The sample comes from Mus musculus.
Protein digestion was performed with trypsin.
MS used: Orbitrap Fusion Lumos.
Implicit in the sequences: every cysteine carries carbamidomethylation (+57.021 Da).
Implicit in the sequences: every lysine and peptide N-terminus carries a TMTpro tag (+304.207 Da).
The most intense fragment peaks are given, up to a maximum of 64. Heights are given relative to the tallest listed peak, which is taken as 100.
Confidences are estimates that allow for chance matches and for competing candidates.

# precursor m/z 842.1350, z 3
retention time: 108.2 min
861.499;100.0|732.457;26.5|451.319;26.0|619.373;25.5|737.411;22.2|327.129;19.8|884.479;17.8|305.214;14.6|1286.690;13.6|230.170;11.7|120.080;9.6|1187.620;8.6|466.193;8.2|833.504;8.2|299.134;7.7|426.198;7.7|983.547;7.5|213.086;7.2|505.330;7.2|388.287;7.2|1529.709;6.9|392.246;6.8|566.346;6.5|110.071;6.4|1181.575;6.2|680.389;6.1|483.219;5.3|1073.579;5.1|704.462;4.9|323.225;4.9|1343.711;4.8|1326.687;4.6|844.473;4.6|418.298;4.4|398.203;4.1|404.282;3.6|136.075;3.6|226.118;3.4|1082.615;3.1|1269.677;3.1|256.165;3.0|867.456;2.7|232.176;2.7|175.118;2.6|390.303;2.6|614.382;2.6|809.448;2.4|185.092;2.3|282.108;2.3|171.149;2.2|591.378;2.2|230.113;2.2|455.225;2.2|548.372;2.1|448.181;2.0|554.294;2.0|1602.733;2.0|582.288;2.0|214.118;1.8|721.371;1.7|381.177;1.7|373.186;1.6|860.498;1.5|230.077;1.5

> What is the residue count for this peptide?
The peptide is 18 residues long.

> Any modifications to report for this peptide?
No, none.

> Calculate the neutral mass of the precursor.
Take the m/z, subtract 1.00728, multiply what remains by 3, and you get 2523.383 Da.

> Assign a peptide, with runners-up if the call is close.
{"SLNLEPDNVGVVVFGNDK": "99%"}

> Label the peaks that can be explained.
mz,ion
861.499,b5
732.457,b4
451.319,y1
619.373,b3
737.411,y4
327.129,int. PDN
884.479,y5
305.214,cleaved tag
1286.690,b9
120.080,Imm-F
1187.620,b8
833.504,a5
426.198,int. PDNV
983.547,y6
213.086,int. PD
505.330,b2
392.246,b1
566.346,y2
680.389,y3
483.219,int. PDNVG
1073.579,b7
704.462,a4
1343.711,b10
1326.687,b10-NH3
844.473,b5-NH3
1082.615,y7
256.165,int. VGV
867.456,y5-NH3
185.092,int. PD-CO
591.378,a3
582.288,int. PDNVGV
214.118,int. NV
230.077,int. DN

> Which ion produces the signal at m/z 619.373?
m/z 619.373, ion b3, the first 3 residues (SLN), charge 1+.

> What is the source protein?
ATP synthase F(1) complex subunit alpha, mitochondrial (Atp5f1a, Q03265), residues 106 to 123.

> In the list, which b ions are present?
b1, b2, b3, b4, b5, b7, b8, b9 and b10.

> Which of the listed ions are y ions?
y1, y2, y3, y4, y5, y6 and y7.